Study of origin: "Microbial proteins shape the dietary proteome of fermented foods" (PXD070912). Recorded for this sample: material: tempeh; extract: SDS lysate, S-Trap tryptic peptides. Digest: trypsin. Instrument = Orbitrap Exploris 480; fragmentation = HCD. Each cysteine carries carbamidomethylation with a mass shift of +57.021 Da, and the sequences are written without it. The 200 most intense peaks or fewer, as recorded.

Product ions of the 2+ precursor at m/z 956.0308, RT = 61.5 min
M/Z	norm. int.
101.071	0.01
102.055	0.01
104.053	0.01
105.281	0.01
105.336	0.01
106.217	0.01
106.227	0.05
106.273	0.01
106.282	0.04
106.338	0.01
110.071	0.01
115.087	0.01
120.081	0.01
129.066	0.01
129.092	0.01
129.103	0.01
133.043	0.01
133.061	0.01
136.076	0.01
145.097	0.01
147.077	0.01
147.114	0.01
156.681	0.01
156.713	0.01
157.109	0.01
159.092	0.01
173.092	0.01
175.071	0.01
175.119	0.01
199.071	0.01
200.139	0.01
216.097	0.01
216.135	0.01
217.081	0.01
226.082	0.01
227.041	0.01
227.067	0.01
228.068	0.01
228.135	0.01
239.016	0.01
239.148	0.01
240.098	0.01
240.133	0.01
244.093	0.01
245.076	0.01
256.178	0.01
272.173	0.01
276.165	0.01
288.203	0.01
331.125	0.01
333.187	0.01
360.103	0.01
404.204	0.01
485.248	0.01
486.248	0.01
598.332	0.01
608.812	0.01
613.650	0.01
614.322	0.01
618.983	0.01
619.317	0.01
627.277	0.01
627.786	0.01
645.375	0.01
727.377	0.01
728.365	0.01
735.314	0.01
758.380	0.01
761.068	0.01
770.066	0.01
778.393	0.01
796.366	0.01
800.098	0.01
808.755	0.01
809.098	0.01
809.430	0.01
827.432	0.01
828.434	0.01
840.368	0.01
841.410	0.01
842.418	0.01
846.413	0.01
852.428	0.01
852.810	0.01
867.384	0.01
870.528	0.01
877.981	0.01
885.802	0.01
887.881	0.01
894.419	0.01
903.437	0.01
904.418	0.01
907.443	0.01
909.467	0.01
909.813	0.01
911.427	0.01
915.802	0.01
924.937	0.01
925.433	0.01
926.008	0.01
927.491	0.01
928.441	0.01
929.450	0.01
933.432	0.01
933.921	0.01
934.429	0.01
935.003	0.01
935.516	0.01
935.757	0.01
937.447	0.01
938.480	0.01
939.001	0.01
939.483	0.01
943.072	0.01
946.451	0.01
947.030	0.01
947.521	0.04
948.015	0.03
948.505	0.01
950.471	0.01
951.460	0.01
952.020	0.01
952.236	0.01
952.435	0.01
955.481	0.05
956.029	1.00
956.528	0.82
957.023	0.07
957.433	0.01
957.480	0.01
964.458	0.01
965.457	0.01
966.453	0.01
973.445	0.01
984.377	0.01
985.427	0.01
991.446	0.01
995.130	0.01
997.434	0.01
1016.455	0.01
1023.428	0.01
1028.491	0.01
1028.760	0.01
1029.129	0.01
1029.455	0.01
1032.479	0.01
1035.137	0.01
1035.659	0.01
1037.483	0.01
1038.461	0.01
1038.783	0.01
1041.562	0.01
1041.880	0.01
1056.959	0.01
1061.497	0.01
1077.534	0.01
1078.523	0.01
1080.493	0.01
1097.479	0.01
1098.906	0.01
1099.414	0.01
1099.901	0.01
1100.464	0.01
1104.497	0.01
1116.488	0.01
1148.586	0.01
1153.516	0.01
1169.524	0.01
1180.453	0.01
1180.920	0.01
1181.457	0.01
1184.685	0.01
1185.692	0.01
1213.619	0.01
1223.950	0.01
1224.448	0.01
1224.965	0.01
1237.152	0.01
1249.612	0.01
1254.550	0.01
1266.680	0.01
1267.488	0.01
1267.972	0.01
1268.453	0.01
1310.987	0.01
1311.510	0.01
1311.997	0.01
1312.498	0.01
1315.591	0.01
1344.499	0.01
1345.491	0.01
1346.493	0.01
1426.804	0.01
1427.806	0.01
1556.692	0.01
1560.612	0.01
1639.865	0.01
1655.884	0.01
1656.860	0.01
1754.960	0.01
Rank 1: VRNDLENSLPKPYLPR - firm
Formula: C85H139N25O25
Error: +5.0 ppm
Interpreted peaks: 102.055 imm E, 136.076 imm Y, 157.109 y1-H2O, 175.119 y1, 239.148 b2-NH3, 256.178 b2, 272.173 y2, 331.125 internal-ENS, 485.248 b4, 486.248 b4+i, 598.332 b5, 645.375 y5, 727.377 b6, 828.434 y14^2, 841.410 b7, 842.418 b7+i, 870.528 y7, 911.427 b8-NH3, 928.441 b8, 929.450 b8+i, 947.030 p-H2O^2, 947.521 p-NH3^2, 948.015 p-NH3^2+i, 956.029 p^2, 956.528 p^2+i, 957.023 p^2+2i, 1184.685 y10, 1185.692 y10+i, 1266.680 b11, 1426.804 y12, 1427.806 y12+i, 1639.865 b14, 1655.884 y14